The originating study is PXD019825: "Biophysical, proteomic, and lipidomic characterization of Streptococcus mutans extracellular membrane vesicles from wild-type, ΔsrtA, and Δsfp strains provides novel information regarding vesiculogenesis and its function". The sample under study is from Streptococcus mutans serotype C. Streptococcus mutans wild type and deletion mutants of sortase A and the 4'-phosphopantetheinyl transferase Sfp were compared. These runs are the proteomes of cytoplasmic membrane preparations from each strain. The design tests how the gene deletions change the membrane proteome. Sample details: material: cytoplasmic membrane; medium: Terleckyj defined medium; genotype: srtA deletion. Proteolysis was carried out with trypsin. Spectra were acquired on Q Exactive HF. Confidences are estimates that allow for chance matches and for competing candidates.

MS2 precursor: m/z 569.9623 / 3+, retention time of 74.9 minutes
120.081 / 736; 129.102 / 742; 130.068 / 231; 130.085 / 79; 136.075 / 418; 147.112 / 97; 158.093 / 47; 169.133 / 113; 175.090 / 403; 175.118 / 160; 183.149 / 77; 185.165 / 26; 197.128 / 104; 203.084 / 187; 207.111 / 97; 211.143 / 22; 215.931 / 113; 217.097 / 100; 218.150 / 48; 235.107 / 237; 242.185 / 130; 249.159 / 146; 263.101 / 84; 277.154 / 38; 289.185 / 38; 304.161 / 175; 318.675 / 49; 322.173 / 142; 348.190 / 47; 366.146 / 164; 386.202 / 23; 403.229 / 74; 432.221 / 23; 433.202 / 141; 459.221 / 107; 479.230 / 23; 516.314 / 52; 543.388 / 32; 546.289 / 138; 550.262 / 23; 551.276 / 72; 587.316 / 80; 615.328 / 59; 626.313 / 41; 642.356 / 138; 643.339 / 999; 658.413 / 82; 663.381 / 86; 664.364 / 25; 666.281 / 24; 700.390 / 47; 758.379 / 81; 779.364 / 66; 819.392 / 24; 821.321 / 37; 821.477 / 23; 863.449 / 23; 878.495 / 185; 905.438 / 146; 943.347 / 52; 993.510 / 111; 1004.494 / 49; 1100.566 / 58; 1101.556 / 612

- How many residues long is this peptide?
  Peptide length = 14 residues.

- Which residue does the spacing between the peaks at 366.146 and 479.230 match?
  Spacing 113.084 -> leucine or isoleucine (L/I), residue mass 113.084.

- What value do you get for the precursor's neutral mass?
  1706.865 Da, from (m/z − 1.00728) × 3.

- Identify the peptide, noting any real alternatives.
  MAYLKPVFDPIQ[+0.9840]ER
Match confidence: almost certain, 99%
Lower-ranked matches: none

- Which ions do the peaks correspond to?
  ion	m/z
immonium F	120.081
immonium Y	136.075
y1-NH3	158.093
int. PV-CO	169.133
a2	175.090
y1	175.118
int. PI-CO	183.149
int. PV	197.128
b2	203.084
int. AY-CO	207.111
int. PI	211.143
int. AY	235.107
int. LK	242.185
int. YL-CO	249.159
int. FD	263.101
int. YL	277.154
y2	304.161
y5²⁺	322.173
int. AYL	348.190
b3	366.146
y3	433.202
int. PVFD	459.221
b4	479.230
y4	546.289
y9²⁺	551.276
y10²⁺	615.328
y5-NH3	626.313
y5	643.339
y7	905.438
y8	1004.494
y9	1101.556